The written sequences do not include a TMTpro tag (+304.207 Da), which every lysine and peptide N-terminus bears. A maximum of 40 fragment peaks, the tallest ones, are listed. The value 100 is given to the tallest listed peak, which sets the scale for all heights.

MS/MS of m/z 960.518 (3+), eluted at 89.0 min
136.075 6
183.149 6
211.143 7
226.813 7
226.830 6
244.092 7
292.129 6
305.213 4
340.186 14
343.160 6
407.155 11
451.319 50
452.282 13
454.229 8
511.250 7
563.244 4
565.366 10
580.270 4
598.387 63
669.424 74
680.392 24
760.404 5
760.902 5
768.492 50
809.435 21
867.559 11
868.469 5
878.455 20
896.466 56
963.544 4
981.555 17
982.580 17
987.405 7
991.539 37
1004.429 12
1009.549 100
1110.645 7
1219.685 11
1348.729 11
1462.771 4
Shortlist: {"FLDESLPLENGSYQDVVAFK": 0.99}
Mods: only the fixed ones
Theoretical neutral mass: 2878.5250 Da
Intensity explained: 93%
Bond coverage: 16 of 19
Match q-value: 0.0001
Fragment annotation:
- imm Y, 136.08
- int(LP-CO), 183.15
- int(LP), 211.14
- int(EN), 244.09
- int(YQ), 292.13
- tag ion, 305.21
- int(PLE), 340.19
- int(QDV), 343.16
- int(YQD), 407.16
- y1, 451.32
- b1, 452.28
- int(PLEN), 454.23
- int(PLENG), 511.25
- b2, 565.37
- y2, 598.39
- y3, 669.42
- b3, 680.39
- y4, 768.49
- b4, 809.44
- y5, 867.56
- a5, 868.47
- b5-H2O, 878.46
- b5, 896.47
- a6, 981.56
- y6, 982.58
- b6-H2O, 991.54
- b6, 1009.55
- y7, 1110.65
- b8, 1219.69
- b9, 1348.73
- b10, 1462.77

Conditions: The protein sample was treated with trypsin for digestion. Spectrometer: Orbitrap Fusion Lumos.